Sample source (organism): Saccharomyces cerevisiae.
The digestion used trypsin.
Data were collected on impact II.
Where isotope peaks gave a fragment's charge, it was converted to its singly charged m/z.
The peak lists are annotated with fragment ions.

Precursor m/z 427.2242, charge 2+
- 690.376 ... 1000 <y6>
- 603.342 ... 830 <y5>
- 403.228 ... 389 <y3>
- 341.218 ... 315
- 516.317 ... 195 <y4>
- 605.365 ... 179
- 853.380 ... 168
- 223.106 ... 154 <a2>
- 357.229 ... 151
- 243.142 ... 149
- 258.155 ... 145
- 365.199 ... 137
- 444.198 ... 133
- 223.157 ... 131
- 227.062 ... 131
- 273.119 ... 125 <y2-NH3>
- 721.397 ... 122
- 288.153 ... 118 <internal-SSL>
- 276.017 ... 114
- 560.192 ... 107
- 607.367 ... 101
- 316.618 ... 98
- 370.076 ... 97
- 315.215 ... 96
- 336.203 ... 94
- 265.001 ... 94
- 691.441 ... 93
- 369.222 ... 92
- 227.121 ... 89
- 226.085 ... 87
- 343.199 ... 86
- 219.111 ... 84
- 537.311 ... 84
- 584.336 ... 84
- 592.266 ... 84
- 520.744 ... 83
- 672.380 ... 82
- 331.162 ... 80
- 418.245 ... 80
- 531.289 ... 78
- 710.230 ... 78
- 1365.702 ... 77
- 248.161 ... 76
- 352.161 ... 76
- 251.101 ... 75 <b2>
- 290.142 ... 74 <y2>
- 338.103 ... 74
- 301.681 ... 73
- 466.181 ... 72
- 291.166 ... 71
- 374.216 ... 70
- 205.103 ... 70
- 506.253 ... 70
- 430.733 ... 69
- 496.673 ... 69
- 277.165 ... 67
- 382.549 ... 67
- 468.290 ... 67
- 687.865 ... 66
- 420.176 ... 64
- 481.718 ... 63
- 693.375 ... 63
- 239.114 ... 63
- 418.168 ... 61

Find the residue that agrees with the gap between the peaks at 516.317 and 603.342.
The spacing comes out at 87.025. That corresponds to serine (S), residue mass 87.032.

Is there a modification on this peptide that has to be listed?
No reportable modification.

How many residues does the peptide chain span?
Number of residues: 7.

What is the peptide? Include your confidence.
YSSLLDR
Certainty: secure, 98%
Alternative assignments: none in contention

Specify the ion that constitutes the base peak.
m/z 690.376 is assigned as y6, that is, the last 6 residues (SSLLDR), charge 1+.

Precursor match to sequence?
Computed m/z 427.2243, giving -0.3 ppm error.

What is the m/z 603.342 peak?
m/z 603.342 is labelled y5, which refers to the last 5 residues (SLLDR), charge 1+.